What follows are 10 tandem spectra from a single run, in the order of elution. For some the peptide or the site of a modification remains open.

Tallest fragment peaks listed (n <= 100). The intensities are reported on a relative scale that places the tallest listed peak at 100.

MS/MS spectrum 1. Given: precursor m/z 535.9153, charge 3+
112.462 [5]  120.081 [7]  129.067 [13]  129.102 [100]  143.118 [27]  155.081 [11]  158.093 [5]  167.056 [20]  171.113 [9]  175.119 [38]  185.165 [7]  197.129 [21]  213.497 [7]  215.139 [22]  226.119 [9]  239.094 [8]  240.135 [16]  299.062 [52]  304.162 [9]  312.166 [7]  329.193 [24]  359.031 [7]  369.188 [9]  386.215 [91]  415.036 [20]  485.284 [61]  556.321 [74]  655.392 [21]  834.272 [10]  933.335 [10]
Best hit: unknown
Observed mass: 1604.724 Da

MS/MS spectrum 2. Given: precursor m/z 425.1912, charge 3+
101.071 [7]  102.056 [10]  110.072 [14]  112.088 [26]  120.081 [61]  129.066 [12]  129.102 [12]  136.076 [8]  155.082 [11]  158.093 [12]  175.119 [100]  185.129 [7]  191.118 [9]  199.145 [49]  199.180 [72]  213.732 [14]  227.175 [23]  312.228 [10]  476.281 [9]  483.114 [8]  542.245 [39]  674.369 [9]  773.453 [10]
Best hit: no peptide assigned
Observed mass: 1272.552 Da

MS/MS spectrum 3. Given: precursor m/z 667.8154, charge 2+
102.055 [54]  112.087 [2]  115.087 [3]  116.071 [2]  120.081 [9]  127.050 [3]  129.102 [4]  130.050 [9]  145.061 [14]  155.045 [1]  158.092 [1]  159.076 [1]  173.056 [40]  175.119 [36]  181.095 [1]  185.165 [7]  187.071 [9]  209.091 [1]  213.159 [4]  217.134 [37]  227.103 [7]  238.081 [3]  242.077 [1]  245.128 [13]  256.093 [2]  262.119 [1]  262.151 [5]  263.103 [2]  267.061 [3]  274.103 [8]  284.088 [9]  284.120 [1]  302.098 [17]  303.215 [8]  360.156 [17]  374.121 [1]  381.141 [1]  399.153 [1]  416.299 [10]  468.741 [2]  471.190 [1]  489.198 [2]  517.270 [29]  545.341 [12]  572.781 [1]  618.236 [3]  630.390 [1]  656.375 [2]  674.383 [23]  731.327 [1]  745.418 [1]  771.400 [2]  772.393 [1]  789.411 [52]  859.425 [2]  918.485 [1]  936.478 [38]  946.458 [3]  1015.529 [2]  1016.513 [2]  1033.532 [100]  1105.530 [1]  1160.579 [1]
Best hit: DGEPFDEELKR - very strong
Formula: C57H87N15O22
Explained intensity: 90%
Backbone bonds with an ion: 9 of 10
Observed mass: 1333.616 Da
Fragment ions: 102.055: imm(E) | 112.087: imm(R-NH3) | 120.081: imm(F) | 145.061: a(2) | 155.045: b(2)-H2O | 158.092: y(1)-NH3 | 159.076: int. GE-CO | 173.056: b(2) | 175.119: y(1) | 187.071: int. GE | 209.091: int. EP-H2O | 217.134: int. PF-CO | 227.103: int. EP | 245.128: int. PF | 263.103: int. FD | 274.103: a(3) | 284.088: b(3)-H2O | 302.098: b(3) | 303.215: y(2) | 360.156: int. PFD | 374.121: int. DEE | 381.141: b(4)-H2O | 399.153: b(4) | 416.299: y(3) | 468.741: y(7) 2+ | 489.198: int. EPFD | 517.270: y(8) 2+ | 545.341: y(4) | 572.781: y(9)-H2O 2+ | 656.375: y(5)-H2O | 674.383: y(5) | 731.327: int. PFDEEL | 771.400: y(6)-H2O | 789.411: y(6) | 936.478: y(7) | 1015.529: y(8)-H2O | 1016.513: y(8)-NH3 | 1033.532: y(8)

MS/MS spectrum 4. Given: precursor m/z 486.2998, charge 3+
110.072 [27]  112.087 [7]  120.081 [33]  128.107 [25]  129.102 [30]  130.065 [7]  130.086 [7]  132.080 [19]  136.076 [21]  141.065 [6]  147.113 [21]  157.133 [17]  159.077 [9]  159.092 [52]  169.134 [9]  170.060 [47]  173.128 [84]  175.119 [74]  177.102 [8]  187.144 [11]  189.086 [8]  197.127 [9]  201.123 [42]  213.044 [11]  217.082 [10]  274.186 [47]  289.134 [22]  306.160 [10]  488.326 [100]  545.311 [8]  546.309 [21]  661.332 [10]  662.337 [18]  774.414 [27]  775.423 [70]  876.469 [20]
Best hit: none found
Observed mass: 1455.878 Da

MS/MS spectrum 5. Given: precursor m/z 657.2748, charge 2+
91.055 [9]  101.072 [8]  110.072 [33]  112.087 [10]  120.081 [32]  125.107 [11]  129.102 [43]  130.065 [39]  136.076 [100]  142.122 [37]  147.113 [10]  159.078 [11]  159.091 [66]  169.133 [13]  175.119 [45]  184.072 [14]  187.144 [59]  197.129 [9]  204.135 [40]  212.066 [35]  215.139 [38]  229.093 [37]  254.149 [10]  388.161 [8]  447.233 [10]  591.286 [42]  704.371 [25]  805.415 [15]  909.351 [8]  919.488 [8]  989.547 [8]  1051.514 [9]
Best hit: none found
Observed mass: 1312.535 Da
Seems to contain ions of: LTGVENHDIALTLGSGWGK, 3+, precursor 656.68. Ions: 147.113: y(1) | 204.135: y(2) | 215.139: b(2) | 447.233: y(4) | 591.286: y(6) | 704.371: y(7) | 805.415: y(8) | 989.547: y(10)

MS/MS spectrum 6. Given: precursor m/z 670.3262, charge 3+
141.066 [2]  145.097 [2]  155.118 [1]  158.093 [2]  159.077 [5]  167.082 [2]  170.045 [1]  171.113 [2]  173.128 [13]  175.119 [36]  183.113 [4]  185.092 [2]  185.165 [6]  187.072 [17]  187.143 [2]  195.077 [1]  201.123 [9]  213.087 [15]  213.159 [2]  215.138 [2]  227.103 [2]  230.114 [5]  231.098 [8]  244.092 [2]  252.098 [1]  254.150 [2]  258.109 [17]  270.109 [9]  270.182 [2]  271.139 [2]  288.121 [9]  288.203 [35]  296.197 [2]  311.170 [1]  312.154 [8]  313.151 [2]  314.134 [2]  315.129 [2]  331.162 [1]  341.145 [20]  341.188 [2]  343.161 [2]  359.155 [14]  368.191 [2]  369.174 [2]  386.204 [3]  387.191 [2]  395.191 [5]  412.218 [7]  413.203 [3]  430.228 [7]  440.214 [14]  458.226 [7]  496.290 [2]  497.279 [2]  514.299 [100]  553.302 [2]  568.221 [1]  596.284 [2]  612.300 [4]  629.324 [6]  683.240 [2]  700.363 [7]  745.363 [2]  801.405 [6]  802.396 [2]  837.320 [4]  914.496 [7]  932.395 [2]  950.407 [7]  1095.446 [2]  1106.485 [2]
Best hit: no peptide assigned
Observed mass: 2007.957 Da

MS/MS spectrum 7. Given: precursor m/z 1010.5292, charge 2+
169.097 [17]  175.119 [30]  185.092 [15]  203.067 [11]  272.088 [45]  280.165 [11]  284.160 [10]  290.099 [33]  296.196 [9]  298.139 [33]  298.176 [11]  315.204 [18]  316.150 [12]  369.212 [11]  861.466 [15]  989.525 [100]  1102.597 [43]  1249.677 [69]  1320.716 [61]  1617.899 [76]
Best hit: SDSLPSLAFLGAGSMGGAILR - strong
Formula: C88H146N24O28S
Explained intensity: 84%
Backbone bonds with an ion: 8 of 20
Observed mass: 2019.044 Da
Fragment ions: 175.119: y(1) | 185.092: int. PS | 203.067: b(2) | 272.088: b(3)-H2O | 280.165: int. SLP-H2O | 290.099: b(3) | 298.139: int. DSL-H2O | 298.176: int. SLP | 316.150: int. DSL | 369.212: int. PSLA | 861.466: y(9) | 989.525: y(11) | 1249.677: y(13) | 1320.716: y(14) | 1617.899: y(17)

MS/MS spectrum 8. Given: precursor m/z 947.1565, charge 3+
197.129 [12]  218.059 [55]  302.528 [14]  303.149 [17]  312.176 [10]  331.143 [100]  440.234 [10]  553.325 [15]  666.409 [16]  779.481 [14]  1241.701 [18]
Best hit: C(+57.02)GIVGMVGSAPVNQDIYDALLLLQHR - moderate; else C(+57.02)GIVGM(+15.99)VGAAPVNQDIYDALLLLQHR - very weak
The fragments do not clearly separate these candidates.
Observed mass: 2838.448 Da
Fragment ions for the leading candidate: 197.129: int. PV | 218.059: b(2) | 303.149: a(3) | 312.176: y(2) | 331.143: b(3) | 440.234: y(3) | 553.325: y(4) | 666.409: y(5) | 779.481: y(6) | 1241.701: y(10)

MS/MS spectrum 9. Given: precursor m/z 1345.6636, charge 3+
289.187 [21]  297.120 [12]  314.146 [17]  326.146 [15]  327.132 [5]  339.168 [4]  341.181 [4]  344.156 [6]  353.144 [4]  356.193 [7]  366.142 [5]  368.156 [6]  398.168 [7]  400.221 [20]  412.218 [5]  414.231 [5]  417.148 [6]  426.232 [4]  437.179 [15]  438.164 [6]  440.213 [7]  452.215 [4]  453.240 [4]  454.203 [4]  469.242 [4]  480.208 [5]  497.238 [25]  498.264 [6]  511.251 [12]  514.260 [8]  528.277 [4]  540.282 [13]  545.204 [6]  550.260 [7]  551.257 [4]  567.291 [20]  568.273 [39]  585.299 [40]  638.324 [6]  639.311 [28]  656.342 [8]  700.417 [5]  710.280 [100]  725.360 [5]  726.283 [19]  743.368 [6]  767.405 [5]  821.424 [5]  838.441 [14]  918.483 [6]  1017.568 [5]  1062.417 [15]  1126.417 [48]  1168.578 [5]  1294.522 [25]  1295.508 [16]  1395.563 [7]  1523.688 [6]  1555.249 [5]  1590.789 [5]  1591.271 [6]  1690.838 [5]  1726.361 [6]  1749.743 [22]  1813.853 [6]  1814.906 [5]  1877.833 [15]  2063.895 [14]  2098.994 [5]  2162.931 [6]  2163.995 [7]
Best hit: SALQNAASIAALFLTTEAVVADKPEKTPAPM(+15.99)GDPSGGMDF - moderate; else SALQNAASIAALFLTTEAVVADKPEKTPAPMGDPSGGM(+15.99)DF - very weak
Same sequence; the site is what is uncertain.
Observed mass: 4033.969 Da
Fragment ions for the leading candidate: 314.146: int. QNA | 341.181: int. DKP | 344.156: int. NAAS | 356.193: int. LQN | 400.221: b(4) | 412.218: int. ADKP | 497.238: b(5)-NH3 | 514.260: b(5) | 545.204: int. PSGGMD | 567.291: b(6)-H2O | 568.273: b(6)-NH3 | 585.299: b(6) | 638.324: b(7)-H2O | 639.311: b(7)-NH3 | 656.342: b(7) | 710.280: y(7) | 725.360: b(8)-H2O | 743.368: b(8) | 838.441: b(9)-H2O | 1062.417: y(11)-CH4SO | 1126.417: y(11) | 1294.522: y(13) | 1395.563: y(14) | 1749.743: y(17) | 1877.833: y(18) | 2063.895: y(20) | 2162.931: y(21)

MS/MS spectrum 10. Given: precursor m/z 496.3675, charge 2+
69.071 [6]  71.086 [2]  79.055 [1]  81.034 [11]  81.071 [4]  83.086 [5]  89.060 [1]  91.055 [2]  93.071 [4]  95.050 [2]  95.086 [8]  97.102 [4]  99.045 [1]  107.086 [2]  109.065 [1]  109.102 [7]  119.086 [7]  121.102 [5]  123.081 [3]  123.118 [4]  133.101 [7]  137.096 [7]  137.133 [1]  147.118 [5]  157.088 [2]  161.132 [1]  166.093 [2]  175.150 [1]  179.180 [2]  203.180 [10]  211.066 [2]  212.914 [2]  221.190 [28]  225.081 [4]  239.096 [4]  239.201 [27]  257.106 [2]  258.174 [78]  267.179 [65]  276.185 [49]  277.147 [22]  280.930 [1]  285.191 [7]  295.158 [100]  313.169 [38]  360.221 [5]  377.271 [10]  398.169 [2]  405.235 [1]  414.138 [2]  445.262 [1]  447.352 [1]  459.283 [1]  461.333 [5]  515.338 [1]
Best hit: not identified
Observed mass: 990.720 Da

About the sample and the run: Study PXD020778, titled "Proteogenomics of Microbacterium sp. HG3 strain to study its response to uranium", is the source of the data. The sample analysed here came from Microbacterium sp. The study examines the proteome of Microbacterium sp. HG3 exposed to 10 µM uranyl nitrate compared with unexposed control cultures. Samples were taken 30 min, 4 h and 24 h after exposure, and spectra were searched against a protein database derived from the strain's complete genome. Sample details: strain: HG3. Peptides were generated by digestion with trypsin. The instrument used was Q Exactive HF.